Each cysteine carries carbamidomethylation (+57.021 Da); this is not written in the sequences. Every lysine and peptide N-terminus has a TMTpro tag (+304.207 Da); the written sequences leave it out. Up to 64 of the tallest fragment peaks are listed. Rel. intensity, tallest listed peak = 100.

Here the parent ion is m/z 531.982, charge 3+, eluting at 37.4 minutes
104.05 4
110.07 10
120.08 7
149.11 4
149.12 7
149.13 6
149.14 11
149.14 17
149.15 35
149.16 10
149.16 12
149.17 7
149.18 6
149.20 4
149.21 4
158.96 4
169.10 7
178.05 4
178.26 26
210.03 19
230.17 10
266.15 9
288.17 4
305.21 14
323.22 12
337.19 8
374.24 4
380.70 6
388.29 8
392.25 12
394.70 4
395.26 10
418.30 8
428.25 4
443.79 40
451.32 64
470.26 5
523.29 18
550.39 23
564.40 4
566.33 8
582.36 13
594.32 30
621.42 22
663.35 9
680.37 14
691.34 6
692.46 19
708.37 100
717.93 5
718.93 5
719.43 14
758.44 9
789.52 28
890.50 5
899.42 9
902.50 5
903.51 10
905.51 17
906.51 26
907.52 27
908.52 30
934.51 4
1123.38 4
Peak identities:
451.32	y1 +K
550.39	y2 +V
621.42	y3 +A
692.46	y4 +A
789.52	y5 +P
395.26	y5++
443.79	y6++ +P
392.25	b1 +S
523.29	b2 +M
594.32	b3 +A
708.37	b4 +N
691.34	b4-NH3
566.33	a3
680.37	a4
169.10	PA internal
266.15	PPA internal
337.19	PPAA internal
104.05	imm. M
305.21	whole tag
Rank 1: SMANPPAAVK, probability 0.99
Modified residues: only the fixed ones
Formula: C58[13C]14H122N14[15N]4O19S
Share of listed intensity explained: 49%
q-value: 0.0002
Precursor neutral mass: 1592.924 Da
Stretches of unproven order: none

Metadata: Taxon: Mus musculus. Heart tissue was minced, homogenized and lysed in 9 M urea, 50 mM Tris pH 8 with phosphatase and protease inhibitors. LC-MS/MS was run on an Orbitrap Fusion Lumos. Recorded for this sample: material: heart. Protease for the digest: trypsin. Run on Orbitrap Fusion Lumos, fragmented with HCD.